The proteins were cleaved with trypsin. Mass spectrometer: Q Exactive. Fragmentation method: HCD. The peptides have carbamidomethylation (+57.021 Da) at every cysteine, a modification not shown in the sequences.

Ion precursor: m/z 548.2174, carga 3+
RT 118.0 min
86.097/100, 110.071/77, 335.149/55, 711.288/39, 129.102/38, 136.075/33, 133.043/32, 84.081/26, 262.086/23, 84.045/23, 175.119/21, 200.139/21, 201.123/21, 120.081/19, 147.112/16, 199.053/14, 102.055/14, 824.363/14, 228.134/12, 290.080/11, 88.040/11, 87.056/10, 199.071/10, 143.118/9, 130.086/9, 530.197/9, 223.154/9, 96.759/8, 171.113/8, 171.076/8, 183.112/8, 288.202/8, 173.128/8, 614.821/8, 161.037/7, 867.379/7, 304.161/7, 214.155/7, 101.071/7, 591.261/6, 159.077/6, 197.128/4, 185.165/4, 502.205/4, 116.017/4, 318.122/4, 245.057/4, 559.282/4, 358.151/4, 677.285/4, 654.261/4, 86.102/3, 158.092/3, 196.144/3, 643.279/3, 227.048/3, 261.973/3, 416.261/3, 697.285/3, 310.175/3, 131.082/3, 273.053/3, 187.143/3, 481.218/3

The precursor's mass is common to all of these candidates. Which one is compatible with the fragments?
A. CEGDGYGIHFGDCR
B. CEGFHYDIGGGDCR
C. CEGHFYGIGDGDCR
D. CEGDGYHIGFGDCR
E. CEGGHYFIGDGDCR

Choose D, CEGDGYHIGFGDCR. Match counts for b and y ions: 7 for A, 4 for B, 4 for C, 9 for D and 4 for E.

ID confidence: 99%
Labelled peaks:
- 86.097: imm. L/I
- 110.071: imm. H
- 335.149: y(2)
- 711.288: y(6)
- 136.075: imm. Y
- 133.043: a(1)
- 262.086: a(2)
- 84.045: imm. E-H2O
- 175.119: y(1)
- 120.081: imm. F
- 102.055: imm. E
- 824.363: y(7)
- 290.080: b(2)
- 88.040: imm. D
- 143.118: internal IG-CO
- 171.113: internal IG
- 591.261: y(10) 2+
- 318.122: y(2)-NH3
- 358.151: internal GYH
- 677.285: y(12) 2+
- 654.261: y(5)
- 158.092: y(1)-NH3
- 481.218: y(8) 2+